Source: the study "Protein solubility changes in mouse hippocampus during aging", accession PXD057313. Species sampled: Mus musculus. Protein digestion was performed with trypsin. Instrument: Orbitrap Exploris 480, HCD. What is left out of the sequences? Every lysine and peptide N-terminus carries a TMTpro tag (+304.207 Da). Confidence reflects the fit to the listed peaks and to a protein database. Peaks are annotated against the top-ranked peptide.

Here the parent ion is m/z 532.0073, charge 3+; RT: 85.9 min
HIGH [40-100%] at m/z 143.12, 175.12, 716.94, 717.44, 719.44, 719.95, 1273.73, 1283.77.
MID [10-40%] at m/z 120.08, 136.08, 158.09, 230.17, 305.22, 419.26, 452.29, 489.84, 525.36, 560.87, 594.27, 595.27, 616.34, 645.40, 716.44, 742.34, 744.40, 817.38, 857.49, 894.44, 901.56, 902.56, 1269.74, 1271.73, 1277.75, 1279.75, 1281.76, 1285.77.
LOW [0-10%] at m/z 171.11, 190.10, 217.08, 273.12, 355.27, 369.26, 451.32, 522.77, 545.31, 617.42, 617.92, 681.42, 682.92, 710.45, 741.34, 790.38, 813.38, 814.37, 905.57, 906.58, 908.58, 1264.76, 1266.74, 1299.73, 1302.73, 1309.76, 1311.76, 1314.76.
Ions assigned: 175.12 is y1 +R, 545.31 is y5, 616.34 is y6 +A, 744.40 is y7 +Q, 857.49 is y8 +L, 369.26 is b1^2 +K, 489.84 is b3^2 +LQ, 525.36 is b4^2 +A, 560.87 is b5^2 +A, 617.42 is b6^2 +L, 710.45 is b8^2 +AD, 158.09 is y1-NH3, 273.12 is y2-NH3, 305.22 is intact tag, 617.92 is b6^2+i
First choice: KLQAALADR
Confidence: 0.99
PTMs: only the fixed ones
Calculated monoisotopic mass: 1592.9859 Da
Precursor mass error: +8.9 ppm
Matched intensity: 23%
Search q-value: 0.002
Protein: Disintegrin and metalloproteinase domain-containing protein 15 (Adam15, O88839)
Protein positions: 783-791
Neutral mass: 1593.000 Da
Residues the ladder does not order: A7-D8